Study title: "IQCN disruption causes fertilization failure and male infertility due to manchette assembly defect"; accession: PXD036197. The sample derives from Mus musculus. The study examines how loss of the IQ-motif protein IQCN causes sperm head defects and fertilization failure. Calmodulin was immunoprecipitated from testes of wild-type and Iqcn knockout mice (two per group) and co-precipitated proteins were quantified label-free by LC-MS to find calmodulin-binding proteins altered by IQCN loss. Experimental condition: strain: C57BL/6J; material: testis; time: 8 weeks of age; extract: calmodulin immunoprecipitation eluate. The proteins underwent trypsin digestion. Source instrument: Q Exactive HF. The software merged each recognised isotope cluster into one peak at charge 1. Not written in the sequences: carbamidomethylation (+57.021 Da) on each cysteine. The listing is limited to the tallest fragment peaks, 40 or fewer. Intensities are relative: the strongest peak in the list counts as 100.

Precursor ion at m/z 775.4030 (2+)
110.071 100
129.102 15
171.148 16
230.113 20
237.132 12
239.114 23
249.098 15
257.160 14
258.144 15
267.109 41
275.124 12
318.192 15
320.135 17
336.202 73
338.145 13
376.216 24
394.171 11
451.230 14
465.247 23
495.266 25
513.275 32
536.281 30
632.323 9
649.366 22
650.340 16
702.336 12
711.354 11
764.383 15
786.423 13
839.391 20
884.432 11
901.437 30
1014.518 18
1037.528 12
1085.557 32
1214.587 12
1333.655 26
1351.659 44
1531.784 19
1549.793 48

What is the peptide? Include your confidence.
VVHEALHNHHTQK
How sure: 99%
Also possible: none

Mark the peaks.
  110.071 imm. H
  129.102 y1-H2O
  171.148 a2
  230.113 internal TQ
  237.132 internal VH
  239.114 internal HT
  249.098 internal HE-H2O
  257.160 y2-H2O
  258.144 y2-NH3
  267.109 internal HE
  275.124 internal HH
  318.192 b3-H2O
  320.135 internal HEA-H2O
  336.202 b3
  338.145 internal HEA
  376.216 y3
  451.230 internal HEAL
  465.247 b4
  495.266 y4-H2O
  513.275 y4
  536.281 b5
  632.323 y5-H2O
  649.366 b6
  650.340 y5
  764.383 y6
  786.423 b7
  901.437 y7
  1014.518 y8
  1037.528 b9
  1085.557 y9
  1214.587 y10
  1333.655 y11-H2O
  1351.659 y11
  1549.793 precursor

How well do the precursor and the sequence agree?
The calculated m/z is 775.4028, so the error is +0.3 ppm.

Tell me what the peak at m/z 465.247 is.
The signal at m/z 465.247 is annotated b4: the first 4 residues (VVHE), charge 1+.